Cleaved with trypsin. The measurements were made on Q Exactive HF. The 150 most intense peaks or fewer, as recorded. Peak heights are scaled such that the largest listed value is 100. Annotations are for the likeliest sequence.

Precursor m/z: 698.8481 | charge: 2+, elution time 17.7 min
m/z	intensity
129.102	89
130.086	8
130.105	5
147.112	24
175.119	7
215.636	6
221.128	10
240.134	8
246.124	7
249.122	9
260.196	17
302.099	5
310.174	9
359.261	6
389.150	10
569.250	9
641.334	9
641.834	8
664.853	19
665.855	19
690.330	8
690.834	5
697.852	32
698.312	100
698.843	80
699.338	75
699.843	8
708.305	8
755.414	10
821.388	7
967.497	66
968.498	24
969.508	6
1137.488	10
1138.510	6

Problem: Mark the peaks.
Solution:
y1 +K	147.112
y2 +I	260.196
y3 +V	359.261
y6 +HC(+57.02)V	755.414
y8 +PD	967.497
y11++ +GEK	641.334
b3 +DGE	302.099
b10	1137.488
b10++	569.250
y1-H2O	129.102
y1-NH3	130.086
parent-NH3++	690.330
parent++	698.843
int PDHC(+57.02)VV	708.305
y1-H2O isotope	130.105
y11++ isotope	641.834
parent-NH3++ isotope	690.834
parent++ isotope	699.338
parent++ 2nd isotope	699.843
y8 isotope	968.498
y8 2nd isotope	969.508

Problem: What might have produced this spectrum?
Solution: DGEKPDHC(+57.02)VVIK
How sure: 0.99